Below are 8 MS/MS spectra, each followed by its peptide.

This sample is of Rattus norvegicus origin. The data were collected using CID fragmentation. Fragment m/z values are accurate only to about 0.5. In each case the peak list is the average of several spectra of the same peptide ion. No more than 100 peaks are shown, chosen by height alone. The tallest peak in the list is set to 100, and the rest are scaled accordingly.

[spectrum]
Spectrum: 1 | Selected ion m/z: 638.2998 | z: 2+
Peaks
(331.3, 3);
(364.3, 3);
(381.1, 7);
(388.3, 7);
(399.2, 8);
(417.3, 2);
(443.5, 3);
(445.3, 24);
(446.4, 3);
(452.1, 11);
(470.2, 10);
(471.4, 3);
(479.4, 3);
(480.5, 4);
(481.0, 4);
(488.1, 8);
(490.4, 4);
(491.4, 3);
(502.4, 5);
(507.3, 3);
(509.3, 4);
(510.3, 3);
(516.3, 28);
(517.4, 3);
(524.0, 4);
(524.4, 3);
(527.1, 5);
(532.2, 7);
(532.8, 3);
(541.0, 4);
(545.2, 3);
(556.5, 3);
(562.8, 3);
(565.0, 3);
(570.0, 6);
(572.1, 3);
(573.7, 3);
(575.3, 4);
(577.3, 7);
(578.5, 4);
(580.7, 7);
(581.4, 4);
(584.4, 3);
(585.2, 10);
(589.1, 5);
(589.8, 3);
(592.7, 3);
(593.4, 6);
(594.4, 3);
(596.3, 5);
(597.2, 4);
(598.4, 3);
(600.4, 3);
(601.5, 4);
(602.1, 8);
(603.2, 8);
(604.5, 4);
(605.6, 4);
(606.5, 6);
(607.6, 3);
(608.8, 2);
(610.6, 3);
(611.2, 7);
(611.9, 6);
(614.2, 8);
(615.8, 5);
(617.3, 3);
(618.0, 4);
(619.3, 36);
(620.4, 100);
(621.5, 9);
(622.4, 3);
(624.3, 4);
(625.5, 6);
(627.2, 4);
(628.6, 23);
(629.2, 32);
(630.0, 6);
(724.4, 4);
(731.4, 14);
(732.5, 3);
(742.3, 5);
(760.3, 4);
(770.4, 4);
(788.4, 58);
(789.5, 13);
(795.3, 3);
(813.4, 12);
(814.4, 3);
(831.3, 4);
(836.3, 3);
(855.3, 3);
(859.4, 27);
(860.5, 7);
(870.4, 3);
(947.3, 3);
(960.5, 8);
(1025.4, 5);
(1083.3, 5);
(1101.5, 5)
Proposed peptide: EDATAGSQAGGGVR - near certain, 99%
Cleavages seen: 9 of 13
Fragment matches:
y3 +GVR	331.3
y4 +G	388.3
y5 +G	445.3
y6 +A	516.3
y8 +SQ	731.4
y9 +G	788.4
y10 +A	859.4
y11 +T	960.5
b5	488.1
b6 +G	545.2
b8 +SQ	760.3
b9 +A	831.3
b13	1101.5
y9-H2O	770.4
b4-H2O	399.2
b5-H2O	470.2
b8-H2O	742.3
b9-H2O	813.4
b10-H2O	870.4
precursor-H2O²⁺	629.2
y5 13C	446.4
b5-H2O 13C	471.4
y6 13C	517.4
y8 13C	732.5
y9 13C	789.5
y10 13C	860.5

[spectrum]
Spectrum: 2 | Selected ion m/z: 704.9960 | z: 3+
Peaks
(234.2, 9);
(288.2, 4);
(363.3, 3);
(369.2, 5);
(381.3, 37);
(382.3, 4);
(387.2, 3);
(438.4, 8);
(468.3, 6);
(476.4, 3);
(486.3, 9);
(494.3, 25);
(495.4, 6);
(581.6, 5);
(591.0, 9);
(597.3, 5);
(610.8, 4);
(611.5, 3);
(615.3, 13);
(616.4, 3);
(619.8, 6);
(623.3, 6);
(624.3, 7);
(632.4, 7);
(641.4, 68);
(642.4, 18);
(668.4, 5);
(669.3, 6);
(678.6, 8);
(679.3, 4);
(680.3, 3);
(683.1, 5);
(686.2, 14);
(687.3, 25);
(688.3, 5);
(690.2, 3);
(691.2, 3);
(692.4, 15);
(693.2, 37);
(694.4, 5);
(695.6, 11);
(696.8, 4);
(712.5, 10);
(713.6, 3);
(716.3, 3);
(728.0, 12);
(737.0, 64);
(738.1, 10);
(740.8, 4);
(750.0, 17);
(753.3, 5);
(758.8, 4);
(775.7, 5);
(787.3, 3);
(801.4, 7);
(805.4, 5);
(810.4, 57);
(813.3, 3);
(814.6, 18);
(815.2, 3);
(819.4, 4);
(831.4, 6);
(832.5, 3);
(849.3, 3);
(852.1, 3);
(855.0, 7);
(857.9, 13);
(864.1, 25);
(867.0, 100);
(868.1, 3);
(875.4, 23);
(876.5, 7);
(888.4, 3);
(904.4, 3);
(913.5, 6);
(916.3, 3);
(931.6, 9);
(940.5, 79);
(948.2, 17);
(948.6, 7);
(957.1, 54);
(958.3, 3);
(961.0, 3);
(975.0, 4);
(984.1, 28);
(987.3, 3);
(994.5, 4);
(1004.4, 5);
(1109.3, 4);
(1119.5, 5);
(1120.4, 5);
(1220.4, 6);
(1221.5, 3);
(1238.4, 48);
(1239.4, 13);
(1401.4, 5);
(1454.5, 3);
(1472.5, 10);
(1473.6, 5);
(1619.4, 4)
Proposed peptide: DPNSYYLSC(cam)VWSFISFK - very likely, 90%
Cleavages seen: 7 of 16
Protein match: Heme transporter HRG1 (Slc48a1, B0BNL4)
Organism: Rattus norvegicus
Fragment matches:
y3 +SFK	381.3
y4 +I	494.3
y5 +F	641.4
y11²⁺	687.3
b8	940.5
b11²⁺ +C(cam)VW	693.2
b12 +S	1472.5
b12²⁺	737.0
b13²⁺ +F	810.4
b14²⁺ +I	867.0
b16²⁺ +SF	984.1
y3-H2O	363.3
y4-H2O	476.4
b12-H2O²⁺	728.0
b14-H2O²⁺	857.9
y3 13C	382.3
y4 13C	495.4
y5 13C	642.4
b12 13C	1473.6

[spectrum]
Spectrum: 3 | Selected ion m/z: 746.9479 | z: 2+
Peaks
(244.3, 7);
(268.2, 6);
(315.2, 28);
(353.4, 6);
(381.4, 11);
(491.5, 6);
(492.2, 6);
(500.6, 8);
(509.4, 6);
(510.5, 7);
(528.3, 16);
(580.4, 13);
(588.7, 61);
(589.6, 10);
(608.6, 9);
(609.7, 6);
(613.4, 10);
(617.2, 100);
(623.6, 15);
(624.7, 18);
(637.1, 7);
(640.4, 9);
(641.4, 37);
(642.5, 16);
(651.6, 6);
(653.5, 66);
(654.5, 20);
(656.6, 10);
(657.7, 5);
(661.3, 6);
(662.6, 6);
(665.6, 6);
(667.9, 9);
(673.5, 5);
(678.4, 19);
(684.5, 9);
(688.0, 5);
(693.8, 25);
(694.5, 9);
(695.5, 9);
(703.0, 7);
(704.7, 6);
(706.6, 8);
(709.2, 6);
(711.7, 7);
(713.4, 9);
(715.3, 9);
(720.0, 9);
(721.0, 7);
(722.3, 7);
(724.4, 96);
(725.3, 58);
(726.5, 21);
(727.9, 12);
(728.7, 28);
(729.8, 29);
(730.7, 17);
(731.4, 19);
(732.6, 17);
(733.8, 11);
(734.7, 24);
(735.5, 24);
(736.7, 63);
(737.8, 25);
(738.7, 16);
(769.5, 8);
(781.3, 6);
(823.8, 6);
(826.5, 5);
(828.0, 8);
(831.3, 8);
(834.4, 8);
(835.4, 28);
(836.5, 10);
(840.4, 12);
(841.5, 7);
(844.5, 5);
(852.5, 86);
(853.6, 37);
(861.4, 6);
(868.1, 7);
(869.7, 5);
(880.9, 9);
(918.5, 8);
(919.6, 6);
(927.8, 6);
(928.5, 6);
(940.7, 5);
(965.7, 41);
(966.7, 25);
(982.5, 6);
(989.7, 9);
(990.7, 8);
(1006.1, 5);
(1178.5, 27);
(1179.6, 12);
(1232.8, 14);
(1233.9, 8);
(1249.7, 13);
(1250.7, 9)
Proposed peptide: FIGPILQAPAAVAPK - near certain, 99%
Cleavages seen: 9 of 14
Fragment matches:
y2 +PK	244.3
y3 +A	315.2
y7	653.5
y8 +A	724.4
y9 +Q	852.5
y10 +L	965.7
y12²⁺ +PI	588.7
y13 +G	1232.8
y13²⁺	617.2
y14²⁺ +I	673.5
b5	528.3
b6 +L	641.4
b7 +Q	769.5
b8 +A	840.4
b13	1249.7
a6	613.4
b6 13C	642.5
y7 13C	654.5
y8 13C	725.3
b8 13C	841.5
y9 13C	853.6
y10 13C	966.7
y13 13C	1233.9
b13 13C	1250.7

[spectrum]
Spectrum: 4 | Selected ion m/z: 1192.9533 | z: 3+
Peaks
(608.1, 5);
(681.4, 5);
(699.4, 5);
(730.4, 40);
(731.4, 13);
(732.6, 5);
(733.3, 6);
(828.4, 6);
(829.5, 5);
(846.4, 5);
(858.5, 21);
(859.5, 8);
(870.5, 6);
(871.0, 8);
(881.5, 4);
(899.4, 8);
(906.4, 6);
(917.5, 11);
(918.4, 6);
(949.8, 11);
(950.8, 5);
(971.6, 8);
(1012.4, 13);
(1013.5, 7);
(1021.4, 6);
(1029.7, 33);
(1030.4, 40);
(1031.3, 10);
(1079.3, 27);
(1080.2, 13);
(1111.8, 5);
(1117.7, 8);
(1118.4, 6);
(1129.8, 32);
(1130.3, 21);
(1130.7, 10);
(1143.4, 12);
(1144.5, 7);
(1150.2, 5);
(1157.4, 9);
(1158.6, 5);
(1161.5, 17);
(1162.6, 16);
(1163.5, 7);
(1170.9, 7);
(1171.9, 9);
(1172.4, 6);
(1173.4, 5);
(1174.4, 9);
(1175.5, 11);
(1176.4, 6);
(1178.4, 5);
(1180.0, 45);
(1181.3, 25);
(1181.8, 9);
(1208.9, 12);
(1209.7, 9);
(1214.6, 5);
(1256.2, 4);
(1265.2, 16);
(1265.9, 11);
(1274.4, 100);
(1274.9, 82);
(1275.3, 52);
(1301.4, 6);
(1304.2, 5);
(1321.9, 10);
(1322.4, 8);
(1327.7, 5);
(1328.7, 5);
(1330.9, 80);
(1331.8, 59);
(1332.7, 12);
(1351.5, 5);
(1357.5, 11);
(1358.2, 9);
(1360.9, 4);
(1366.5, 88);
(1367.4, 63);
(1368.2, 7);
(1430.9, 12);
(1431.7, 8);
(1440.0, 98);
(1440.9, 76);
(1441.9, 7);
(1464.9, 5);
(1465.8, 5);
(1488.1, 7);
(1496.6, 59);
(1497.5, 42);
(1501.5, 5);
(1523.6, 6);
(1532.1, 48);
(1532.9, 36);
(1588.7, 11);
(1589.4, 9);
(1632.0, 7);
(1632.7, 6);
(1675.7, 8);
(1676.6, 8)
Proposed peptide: GAVSSLALFALMGTTVC(cam)SAFQHLGWIKPGLGSGSR - near certain, 99%
Cleavages seen: 21 of 34
Fragment matches:
y8	730.4
y9 +K	858.5
y10 +I	971.6
y11 +W	1157.4
y12 +G	1214.6
y13 +L	1327.7
y14 +H	1464.9
y19²⁺	1029.7
y20²⁺ +V	1079.3
y21²⁺ +T	1129.8
y22²⁺ +T	1180.0
y23²⁺ +G	1208.9
y24²⁺ +M	1274.4
y25²⁺ +L	1330.9
y26²⁺ +A	1366.5
y27²⁺ +F	1440.0
y28²⁺ +L	1496.6
y29²⁺ +A	1532.1
y30²⁺ +L	1588.7
y31²⁺ +S	1632.0
y32²⁺ +S	1675.7
b8	699.4
b9 +F	846.4
b10 +A	917.5
b11 +L	1030.4
b12 +M	1161.5
y24-H2O²⁺	1265.2
y27-H2O²⁺	1430.9
b9-H2O	828.4
b10-H2O	899.4
b11-H2O	1012.4
y18²⁺ or b27³⁺	949.8
y8 13C	731.4
y9 13C	859.5
b10 13C	918.4
b11-H2O 13C	1013.5
b11 13C	1031.3
y11 13C	1158.6
y14 13C	1465.8

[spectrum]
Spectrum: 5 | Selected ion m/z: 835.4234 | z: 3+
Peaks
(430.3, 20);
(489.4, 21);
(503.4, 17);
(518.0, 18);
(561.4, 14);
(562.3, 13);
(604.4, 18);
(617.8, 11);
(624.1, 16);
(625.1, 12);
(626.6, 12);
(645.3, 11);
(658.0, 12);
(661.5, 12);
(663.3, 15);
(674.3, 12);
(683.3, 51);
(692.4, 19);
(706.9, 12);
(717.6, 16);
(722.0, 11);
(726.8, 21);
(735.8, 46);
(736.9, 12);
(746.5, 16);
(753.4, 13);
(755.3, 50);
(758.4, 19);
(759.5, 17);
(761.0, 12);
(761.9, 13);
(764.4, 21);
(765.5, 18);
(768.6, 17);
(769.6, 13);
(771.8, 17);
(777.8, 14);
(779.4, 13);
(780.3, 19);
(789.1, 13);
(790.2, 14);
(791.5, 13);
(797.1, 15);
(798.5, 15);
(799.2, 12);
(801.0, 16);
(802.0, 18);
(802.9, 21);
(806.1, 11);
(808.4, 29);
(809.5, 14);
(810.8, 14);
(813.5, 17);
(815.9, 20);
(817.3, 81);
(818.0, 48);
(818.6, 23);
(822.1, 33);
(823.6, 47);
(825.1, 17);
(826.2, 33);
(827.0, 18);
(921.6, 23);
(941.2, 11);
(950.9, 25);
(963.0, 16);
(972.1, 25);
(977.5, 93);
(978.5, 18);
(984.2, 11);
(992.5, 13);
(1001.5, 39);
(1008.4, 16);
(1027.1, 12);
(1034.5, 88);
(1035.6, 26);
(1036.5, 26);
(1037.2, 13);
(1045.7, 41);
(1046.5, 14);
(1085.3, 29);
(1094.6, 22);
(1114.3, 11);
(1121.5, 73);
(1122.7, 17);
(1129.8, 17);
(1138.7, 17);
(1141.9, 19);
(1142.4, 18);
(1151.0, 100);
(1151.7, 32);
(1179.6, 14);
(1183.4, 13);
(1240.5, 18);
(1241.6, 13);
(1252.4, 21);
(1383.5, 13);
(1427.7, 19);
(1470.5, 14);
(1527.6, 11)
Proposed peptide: DLGEFTYGTQASLSGPYLTSVLGK - near certain, 99%
Cleavages seen: 16 of 23
Protein match: Transcobalamin-2 (Tcn2, Q9R0D6)
Organism: Rattus norvegicus
Fragment matches:
y5	503.4
y6 +T	604.4
y9 +PYL	977.5
y10 +G	1034.5
y11 +S	1121.5
y12²⁺ +L	617.8
y13²⁺ +S	661.5
y15²⁺ +QA	761.0
y18²⁺ +YGT	921.6
y19²⁺ +T	972.1
y20²⁺ +F	1045.7
y22²⁺ +GE	1138.7
b6	663.3
b7 +Y	826.2
b9 +GT	984.2
b11 +QA	1183.4
b13 +SL	1383.5
b13²⁺	692.4
b14 +S	1470.5
b14²⁺	735.8
b15 +G	1527.6
b15²⁺	764.4
b18²⁺ +PYL	950.9
b19²⁺ +T	1001.5
b21²⁺ +SV	1094.6
b22²⁺ +L	1151.0
b23²⁺ +G	1179.6
b6-H2O	645.3
b13-H2O²⁺	683.3
b15-H2O²⁺	755.3
y9 13C	978.5
y10 13C	1035.6
y11 13C	1122.7

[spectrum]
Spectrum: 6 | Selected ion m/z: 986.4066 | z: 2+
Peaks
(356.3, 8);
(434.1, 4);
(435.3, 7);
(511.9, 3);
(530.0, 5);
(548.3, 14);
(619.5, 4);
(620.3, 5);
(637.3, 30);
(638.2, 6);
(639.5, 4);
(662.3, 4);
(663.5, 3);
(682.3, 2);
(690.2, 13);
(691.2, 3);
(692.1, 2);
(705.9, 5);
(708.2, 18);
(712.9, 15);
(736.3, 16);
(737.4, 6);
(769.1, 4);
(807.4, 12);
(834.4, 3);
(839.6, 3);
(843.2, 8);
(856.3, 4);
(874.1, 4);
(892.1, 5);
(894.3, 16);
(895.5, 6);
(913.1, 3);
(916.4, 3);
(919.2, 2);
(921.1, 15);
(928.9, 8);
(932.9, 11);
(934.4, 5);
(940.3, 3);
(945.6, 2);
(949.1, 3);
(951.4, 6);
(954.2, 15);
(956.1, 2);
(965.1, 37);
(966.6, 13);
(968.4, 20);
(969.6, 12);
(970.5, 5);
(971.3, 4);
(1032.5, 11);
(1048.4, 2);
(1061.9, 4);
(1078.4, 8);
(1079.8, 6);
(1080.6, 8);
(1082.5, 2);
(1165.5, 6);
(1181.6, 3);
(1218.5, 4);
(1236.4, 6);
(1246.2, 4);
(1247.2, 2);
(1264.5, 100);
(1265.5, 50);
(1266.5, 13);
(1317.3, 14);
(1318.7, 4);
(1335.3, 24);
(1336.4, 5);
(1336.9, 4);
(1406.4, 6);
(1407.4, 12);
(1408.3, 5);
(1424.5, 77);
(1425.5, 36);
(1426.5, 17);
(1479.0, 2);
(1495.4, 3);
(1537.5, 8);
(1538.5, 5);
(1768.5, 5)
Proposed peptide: DGDFIC(cam)PSDASAVC(cam)GTDGK - near certain, 99%
Cleavages seen: 13 of 18
Fragment matches:
y6	637.3
y7 +V	736.3
y8 +A	807.4
y9 +S	894.3
y10 +A	965.1
y11 +D	1080.6
y13 +PS	1264.5
y14 +C(cam)	1424.5
y14²⁺	712.9
y15 +I	1537.5
y16²⁺ +F	843.2
y18²⁺ +GD	928.9
b5	548.3
b6 +C(cam)	708.2
b10	1078.4
b11 +S	1165.5
b12 +A	1236.4
b13 +V	1335.3
b14 +C(cam)	1495.4
b17 +GTD	1768.5
y6-NH3	620.3
y14-H2O	1406.4
y14-NH3	1407.4
b6-H2O	690.2
b12-H2O	1218.5
b13-H2O	1317.3
y6 13C	638.2
b6-H2O 13C	691.2
y7 13C	737.4
y13 13C	1265.5
b13 13C	1336.4
y14-NH3 13C	1408.3
y14 13C	1425.5
y15 13C	1538.5

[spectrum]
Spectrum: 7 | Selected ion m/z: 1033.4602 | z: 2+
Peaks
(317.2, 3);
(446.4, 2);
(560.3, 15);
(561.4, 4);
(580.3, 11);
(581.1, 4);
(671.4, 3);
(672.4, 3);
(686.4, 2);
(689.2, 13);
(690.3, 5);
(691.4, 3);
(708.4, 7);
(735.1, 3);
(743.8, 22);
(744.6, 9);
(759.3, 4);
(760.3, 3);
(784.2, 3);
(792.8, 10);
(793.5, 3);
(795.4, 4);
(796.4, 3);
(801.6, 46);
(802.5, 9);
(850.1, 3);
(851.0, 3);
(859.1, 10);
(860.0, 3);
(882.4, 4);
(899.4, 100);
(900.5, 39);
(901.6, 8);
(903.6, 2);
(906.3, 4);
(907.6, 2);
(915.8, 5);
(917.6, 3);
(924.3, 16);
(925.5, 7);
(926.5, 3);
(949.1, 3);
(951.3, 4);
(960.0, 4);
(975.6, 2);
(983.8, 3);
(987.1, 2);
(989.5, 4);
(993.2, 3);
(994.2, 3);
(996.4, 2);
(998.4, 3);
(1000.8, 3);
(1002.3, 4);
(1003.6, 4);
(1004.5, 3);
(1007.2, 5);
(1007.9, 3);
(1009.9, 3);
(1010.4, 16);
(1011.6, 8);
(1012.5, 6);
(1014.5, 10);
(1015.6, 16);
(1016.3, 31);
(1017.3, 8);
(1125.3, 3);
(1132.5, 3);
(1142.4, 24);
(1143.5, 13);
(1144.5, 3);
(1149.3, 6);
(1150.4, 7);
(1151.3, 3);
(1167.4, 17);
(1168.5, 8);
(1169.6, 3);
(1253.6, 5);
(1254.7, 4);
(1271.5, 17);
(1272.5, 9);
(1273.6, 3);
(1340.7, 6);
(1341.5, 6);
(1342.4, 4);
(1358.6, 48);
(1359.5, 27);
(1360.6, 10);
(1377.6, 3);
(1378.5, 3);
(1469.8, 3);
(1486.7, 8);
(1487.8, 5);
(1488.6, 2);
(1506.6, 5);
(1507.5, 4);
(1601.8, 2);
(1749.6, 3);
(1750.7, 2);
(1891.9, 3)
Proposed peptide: FAMDDKSENEPIENEAAR - near certain, 99%
Cleavages seen: 12 of 17
Fragment matches:
y3 +AAR	317.2
y5 +NE	560.3
y6 +E	689.2
y8 +PI	899.4
y10 +NE	1142.4
y11 +E	1271.5
y12 +S	1358.6
y13 +K	1486.7
y13²⁺	743.8
y14 +D	1601.8
y14²⁺	801.6
y15²⁺ +D	859.1
y17²⁺ +AM	960.0
b5	580.3
b6 +K	708.4
b7 +S	795.4
b8 +E	924.3
b10 +NE	1167.4
b12 +PI	1377.6
b13 +E	1506.6
b15 +NE	1749.6
b17 +AA	1891.9
y8-NH3	882.4
y11-H2O	1253.6
y12-H2O	1340.7
y12-NH3	1341.5
b8-H2O	906.3
b10-H2O	1149.3
b10-NH3	1150.4
y9-H2O or a9	1010.4
y5 13C	561.4
b7 13C	796.4
y8 13C	900.5
y10 13C	1143.5
b10-NH3 13C	1151.3
b10 13C	1168.5
y11-H2O 13C	1254.7
y11 13C	1272.5
y12-NH3 13C	1342.4
b12 13C	1378.5
y13 13C	1487.8
b13 13C	1507.5
b15 13C	1750.7

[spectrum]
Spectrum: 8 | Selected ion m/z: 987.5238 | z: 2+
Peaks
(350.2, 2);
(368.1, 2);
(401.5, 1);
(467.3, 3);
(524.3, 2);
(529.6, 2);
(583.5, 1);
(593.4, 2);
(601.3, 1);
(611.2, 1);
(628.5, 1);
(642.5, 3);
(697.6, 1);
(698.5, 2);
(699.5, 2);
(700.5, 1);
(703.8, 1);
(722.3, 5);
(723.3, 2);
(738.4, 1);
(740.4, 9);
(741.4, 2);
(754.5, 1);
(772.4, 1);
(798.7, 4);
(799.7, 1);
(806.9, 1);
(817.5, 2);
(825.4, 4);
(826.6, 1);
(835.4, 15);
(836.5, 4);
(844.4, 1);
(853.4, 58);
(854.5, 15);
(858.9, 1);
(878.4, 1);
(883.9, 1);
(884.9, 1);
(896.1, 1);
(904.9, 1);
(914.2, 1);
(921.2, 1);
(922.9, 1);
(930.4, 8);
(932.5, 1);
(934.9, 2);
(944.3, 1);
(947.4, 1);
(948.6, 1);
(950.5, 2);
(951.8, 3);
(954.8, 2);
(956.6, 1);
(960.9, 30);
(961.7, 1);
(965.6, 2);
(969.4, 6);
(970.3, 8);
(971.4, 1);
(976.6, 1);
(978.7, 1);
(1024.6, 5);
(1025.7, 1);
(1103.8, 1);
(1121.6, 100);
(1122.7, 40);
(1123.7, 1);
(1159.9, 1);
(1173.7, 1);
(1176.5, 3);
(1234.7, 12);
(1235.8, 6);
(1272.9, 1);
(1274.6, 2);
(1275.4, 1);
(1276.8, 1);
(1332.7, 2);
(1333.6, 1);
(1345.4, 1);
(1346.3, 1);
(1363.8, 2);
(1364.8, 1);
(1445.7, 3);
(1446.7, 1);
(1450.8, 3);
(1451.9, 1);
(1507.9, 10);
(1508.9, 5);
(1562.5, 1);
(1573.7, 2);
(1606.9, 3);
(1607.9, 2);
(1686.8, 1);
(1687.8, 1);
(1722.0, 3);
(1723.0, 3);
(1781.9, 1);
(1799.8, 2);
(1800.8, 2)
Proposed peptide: AGLQDASANPVPLESVHIR - very likely, 90%
Cleavages seen: 5 of 18
Fragment matches:
y4	524.3
y6 +ES	740.4
y7 +L	853.4
b11	1024.6
b12 +P	1121.6
b13 +L	1234.7
b14 +E	1363.8
b15 +S	1450.8
b5-H2O	467.3
y6 13C	741.4
y7 13C	854.5
b11 13C	1025.7
b12 13C	1122.7
b13 13C	1235.8
b14 13C	1364.8
b15 13C	1451.9